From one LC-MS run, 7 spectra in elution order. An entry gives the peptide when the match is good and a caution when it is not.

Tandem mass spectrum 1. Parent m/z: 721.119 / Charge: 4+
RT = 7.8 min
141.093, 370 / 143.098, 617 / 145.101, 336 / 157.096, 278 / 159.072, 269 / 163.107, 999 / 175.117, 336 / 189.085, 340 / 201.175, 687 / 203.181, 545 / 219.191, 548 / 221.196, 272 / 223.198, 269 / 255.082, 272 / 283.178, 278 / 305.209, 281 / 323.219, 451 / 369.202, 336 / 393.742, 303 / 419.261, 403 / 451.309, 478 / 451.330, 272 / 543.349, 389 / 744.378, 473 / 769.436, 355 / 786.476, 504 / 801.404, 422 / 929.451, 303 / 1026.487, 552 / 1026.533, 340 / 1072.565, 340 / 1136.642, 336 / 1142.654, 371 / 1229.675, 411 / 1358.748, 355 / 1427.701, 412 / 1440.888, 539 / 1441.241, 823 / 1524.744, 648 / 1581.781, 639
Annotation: y1 at 175.117 | y7 at 744.378 | y10 at 929.451 | y11 at 1026.487 | y15 at 1427.701 | y16 at 1524.744 | y17 at 1581.781 | b4 at 786.476 | b4(2+) at 393.742 | b8 at 1142.654 | b9 at 1229.675 | b2-NH3 at 543.349 | b4-NH3 at 769.436 | precursor(2+) at 1441.241
ID: (itraq8)-RVPEIGGESAGPSASRPGAGPTGGQER
Estimated confidence: 0.90
Lower-ranked matches: none
Calculated monoisotopic mass: 2880.4745 Da
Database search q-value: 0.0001

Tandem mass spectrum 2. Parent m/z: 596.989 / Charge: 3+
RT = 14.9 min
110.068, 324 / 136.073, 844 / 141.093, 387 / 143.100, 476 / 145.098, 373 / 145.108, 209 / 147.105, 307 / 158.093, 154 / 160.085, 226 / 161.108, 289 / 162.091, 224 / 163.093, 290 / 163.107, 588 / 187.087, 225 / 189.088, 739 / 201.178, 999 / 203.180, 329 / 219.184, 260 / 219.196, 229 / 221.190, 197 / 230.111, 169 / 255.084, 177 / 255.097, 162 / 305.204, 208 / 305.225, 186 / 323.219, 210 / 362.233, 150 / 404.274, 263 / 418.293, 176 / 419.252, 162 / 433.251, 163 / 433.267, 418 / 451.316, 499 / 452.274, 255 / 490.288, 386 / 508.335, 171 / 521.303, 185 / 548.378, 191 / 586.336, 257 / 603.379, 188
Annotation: y1 at 451.316 | y2 at 548.378 | b1 at 362.233 | b2 at 490.288 | b3 at 603.379 | immonium Y at 136.073
ID: (itraq8)-GQLESYQMPK(itraq8)
Estimated confidence: 0.95
Lower-ranked matches: none
Calculated monoisotopic mass: 1787.9701 Da
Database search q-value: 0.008

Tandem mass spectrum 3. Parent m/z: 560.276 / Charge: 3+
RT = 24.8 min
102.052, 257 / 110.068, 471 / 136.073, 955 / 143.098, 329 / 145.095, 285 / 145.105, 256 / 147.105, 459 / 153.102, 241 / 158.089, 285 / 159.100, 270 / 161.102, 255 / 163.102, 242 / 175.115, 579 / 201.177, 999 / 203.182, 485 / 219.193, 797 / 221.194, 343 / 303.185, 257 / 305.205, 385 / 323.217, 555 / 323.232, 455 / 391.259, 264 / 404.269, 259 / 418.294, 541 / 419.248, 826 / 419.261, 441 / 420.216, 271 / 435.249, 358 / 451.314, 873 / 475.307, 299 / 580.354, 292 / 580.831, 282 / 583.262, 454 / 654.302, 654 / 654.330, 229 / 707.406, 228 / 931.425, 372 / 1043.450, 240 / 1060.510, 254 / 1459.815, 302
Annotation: y4 at 583.262 | y5 at 654.302 | y7 at 931.425 | b1 at 419.261 | a1 at 391.259
ID: (itraq8)-NSLENYAYNMR
Estimated confidence: 0.90
Lower-ranked matches: none
Calculated monoisotopic mass: 1677.8088 Da
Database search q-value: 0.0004

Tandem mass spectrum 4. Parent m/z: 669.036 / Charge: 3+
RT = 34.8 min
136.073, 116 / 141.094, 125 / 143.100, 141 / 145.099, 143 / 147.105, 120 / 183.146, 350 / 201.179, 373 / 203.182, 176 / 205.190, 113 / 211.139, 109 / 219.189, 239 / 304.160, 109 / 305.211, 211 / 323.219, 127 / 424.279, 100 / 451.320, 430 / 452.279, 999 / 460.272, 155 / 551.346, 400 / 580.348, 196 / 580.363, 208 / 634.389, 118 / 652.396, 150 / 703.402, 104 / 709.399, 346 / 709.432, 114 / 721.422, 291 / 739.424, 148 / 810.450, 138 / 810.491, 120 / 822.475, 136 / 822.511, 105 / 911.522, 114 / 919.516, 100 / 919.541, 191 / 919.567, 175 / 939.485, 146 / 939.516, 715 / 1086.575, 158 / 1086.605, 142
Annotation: y1 at 451.320 | y2 at 580.363 | y3 at 709.399 | y4 at 822.475 | y5 at 919.541 | y5(2+) at 460.272 | b1 at 452.279 | b2 at 551.346 | b3 at 652.396 | b4 at 739.424 | b6 at 939.516 | b7 at 1086.575 | b3-H2O at 634.389 | b4-H2O at 721.422 | a1 at 424.279 | cleaved tag at 305.211
ID: (itraq8)-FVTSAEFPLEEK(itraq8)
Estimated confidence: 0.99
Lower-ranked matches: none
Calculated monoisotopic mass: 2004.1029 Da
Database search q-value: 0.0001
Protein: Serine hydroxymethyltransferase (Ahy_A10g051287, A0A445BCA2)
Protein's organism: Arachis hypogaea

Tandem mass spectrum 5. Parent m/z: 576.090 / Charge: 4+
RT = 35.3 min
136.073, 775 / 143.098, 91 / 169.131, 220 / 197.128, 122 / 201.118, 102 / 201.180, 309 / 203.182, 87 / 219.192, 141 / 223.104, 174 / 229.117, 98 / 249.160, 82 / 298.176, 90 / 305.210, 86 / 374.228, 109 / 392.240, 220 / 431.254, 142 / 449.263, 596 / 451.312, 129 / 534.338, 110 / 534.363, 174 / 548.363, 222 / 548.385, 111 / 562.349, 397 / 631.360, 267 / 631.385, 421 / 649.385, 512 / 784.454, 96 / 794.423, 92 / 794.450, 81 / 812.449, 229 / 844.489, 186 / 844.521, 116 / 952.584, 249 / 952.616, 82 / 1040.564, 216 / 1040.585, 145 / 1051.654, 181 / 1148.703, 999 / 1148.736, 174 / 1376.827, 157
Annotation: y1 at 451.312 | y2 at 548.363 | y5 at 952.584 | y6 at 1051.654 | y7 at 1148.703 | y9 at 1376.827 | b1 at 392.240 | b2 at 449.263 | b3 at 562.349 | b4 at 649.385 | b5 at 812.449 | b7 at 1040.564 | b2-H2O at 431.254 | b4-H2O at 631.360 | b5-H2O at 794.423 | a3 at 534.363 | int(PV-CO) at 169.131 | int(PV) at 197.128 | int(ID) at 229.117 | int(PVT) at 298.176 | immonium Y at 136.073 | cleaved tag at 305.210
ID: (itraq8)-SGISYIDIPVTFRPK(itraq8)
Estimated confidence: 0.99
Lower-ranked matches: none
Calculated monoisotopic mass: 2300.3354 Da
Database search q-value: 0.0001

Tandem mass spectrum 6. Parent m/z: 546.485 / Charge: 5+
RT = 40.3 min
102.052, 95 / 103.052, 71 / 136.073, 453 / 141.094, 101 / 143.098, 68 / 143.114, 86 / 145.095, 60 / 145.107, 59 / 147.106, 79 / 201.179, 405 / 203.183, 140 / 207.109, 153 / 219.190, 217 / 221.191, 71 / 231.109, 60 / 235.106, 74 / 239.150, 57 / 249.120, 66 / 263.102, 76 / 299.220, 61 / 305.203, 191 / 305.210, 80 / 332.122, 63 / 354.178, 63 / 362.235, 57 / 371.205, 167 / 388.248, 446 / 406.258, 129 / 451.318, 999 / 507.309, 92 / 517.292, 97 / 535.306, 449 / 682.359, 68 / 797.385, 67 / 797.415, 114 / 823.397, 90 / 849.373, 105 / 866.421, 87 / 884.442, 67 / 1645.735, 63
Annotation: y1 at 451.318 | b1 at 406.258 | b2 at 535.306 | b3 at 682.359 | b4 at 797.385 | b5 at 884.442 | b11 at 1645.735 | b11(2+) at 823.397 | b2-H2O at 517.292 | b5-H2O at 866.421 | a2 at 507.309 | int(DVR) at 371.205 | cleaved tag at 305.210
ID: (itraq8)-TEFDSFEDVRDLYEGGIK(itraq8)
Estimated confidence: 0.90
Lower-ranked matches: none
Calculated monoisotopic mass: 2727.3853 Da
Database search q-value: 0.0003
Protein: Lipoxygenase (Ahy_A09g045482, A0A445BMH6)
Protein's organism: Arachis hypogaea

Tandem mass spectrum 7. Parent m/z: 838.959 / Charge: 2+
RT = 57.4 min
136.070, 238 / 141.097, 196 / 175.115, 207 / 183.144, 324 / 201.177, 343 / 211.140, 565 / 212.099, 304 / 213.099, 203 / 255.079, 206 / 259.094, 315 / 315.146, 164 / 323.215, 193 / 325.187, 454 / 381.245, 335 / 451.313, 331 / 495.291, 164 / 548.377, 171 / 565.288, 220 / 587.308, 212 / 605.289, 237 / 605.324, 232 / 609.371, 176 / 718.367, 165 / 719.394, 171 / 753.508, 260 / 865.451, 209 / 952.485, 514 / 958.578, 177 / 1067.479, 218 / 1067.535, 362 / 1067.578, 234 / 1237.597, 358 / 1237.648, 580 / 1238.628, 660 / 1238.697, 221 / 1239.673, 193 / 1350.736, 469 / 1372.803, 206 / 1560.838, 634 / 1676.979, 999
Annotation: y7 at 753.508 | b2 at 565.288
ID: (itraq8)-MELMDAALPLLR
Estimated confidence: 0.60
Lower-ranked matches: none

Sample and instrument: The specimen is from Arachis hypogaea. The protein sample was treated with trypsin for digestion. What were the spectra measured on? TripleTOF 5600.